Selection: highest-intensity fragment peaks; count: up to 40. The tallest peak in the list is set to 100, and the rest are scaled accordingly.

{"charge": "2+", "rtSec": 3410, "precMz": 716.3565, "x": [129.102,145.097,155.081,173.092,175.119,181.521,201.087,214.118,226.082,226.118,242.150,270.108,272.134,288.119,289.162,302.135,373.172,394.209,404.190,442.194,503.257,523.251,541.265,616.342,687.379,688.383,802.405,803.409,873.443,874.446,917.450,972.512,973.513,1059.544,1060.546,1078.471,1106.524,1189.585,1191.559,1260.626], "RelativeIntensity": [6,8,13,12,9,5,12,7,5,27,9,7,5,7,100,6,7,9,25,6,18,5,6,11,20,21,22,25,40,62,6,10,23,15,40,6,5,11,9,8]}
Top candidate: ATAESVADAIVN(deam)NR
How sure: near certain
Chemical formula: C58H98N18O24; Theoretical neutral mass: 1430.7001 Da; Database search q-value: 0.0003; From protein: AtTam37 zinc finger domain-containing protein (KIW84_056790, A0A9D4WZA6); Taxon: Pisum sativum; Neutral mass: 1430.698 Da
Interpreted peaks: 175.12 -> y1; 289.16 -> y2; 404.19 -> y3; 503.26 -> y4; 616.34 -> y5; 687.38 -> y6; 802.41 -> y7; 873.44 -> y8; 972.51 -> y9; 1059.54 -> y10; 173.09 -> b2; 373.17 -> b4; 272.13 -> y2-17; 155.08 -> b2-18; 226.12 -> b3-18; 442.19 -> b5-18; 541.27 -> b6-18; 145.10 -> a2; 201.09 -> AE internal; 270.11 -> AES-18 internal; 288.12 -> AES internal; 302.14 -> TAE internal

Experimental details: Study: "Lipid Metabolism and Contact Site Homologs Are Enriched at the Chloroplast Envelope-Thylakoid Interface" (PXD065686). The material is from Lathyrus oleraceus. The sample: material: chloroplast membrane fraction; extract: sucrose gradient membrane fraction, in-gel tryptic digest. Enzyme: trypsin. Spectrometer: Orbitrap Eclipse.